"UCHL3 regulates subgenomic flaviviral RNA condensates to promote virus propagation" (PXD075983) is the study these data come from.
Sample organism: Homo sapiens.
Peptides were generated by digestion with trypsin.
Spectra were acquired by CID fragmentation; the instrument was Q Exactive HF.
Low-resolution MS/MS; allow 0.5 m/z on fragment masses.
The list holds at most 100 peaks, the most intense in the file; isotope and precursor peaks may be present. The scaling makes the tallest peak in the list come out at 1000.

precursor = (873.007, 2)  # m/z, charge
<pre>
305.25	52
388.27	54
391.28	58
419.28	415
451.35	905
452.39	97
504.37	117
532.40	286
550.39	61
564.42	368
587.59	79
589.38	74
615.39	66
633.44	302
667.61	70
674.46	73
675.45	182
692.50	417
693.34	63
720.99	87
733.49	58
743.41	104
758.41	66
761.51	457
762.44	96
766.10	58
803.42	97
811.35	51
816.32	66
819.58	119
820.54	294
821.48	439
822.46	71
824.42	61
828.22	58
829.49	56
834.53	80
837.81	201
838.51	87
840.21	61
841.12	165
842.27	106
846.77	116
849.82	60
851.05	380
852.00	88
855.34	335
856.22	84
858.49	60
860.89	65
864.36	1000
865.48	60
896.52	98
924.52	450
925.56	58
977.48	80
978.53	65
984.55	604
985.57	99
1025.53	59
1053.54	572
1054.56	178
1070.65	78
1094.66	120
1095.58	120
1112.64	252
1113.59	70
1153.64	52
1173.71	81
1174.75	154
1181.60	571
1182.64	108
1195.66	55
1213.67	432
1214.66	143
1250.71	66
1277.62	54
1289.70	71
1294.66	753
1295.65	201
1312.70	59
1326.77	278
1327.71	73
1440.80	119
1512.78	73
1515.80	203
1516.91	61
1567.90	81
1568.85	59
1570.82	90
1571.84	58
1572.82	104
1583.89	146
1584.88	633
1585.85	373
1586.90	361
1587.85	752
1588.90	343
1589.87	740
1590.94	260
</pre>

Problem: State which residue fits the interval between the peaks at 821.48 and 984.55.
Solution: The gap amounts to 163.07; the matching residue is tyrosine (Y) at residue mass 163.06.

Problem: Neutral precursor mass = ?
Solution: That works out to 1743.999 Da: (m/z − 1.00728) × 2.

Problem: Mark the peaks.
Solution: 451.35 -> y1 +K(tmtpro), 564.42 -> y2 +L, 692.50 -> y3 +Q, 821.48 -> y4 +E, 984.55 -> y5 +Y, 1112.64 -> y6 +Q, 1213.67 -> y7 +T, 1326.77 -> y8 +L, 419.28 -> b1 +(tmtpro)-N, 532.40 -> b2 +L, 633.44 -> b3 +T, 761.51 -> b4 +Q, 924.52 -> b5 +Y, 1053.54 -> b6 +E, 1181.60 -> b7 +Q, 1294.66 -> b8 +L, 674.46 -> y3-H2O, 675.45 -> y3-NH3, 803.42 -> y4-H2O, 1094.66 -> y6-H2O, 1195.66 -> y7-H2O, 615.39 -> b3-H2O, 743.41 -> b4-H2O, 1277.62 -> b8-NH3, 391.28 -> a1, 504.37 -> a2, 733.49 -> a4, 896.52 -> a5, 1025.53 -> a6, 1153.64 -> a7, 864.36 -> precursor-H2O(2+), 452.39 -> y1 iso1, 693.34 -> y3 iso1, 762.44 -> b4 iso1, 822.46 -> y4 iso1, 925.56 -> b5 iso1, 985.57 -> y5 iso1, 1054.56 -> b6 iso1, 1113.59 -> y6 iso1, 1182.64 -> b7 iso1, 1214.66 -> y7 iso1, 1295.65 -> b8 iso1, 1327.71 -> y8 iso1

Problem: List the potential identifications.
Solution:
  (tmtpro)-NLTQYEQLK(tmtpro)	0.99

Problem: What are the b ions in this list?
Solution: b1, b2, b3, b4, b5, b6, b7 and b8.

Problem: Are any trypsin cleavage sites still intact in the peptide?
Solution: No, none.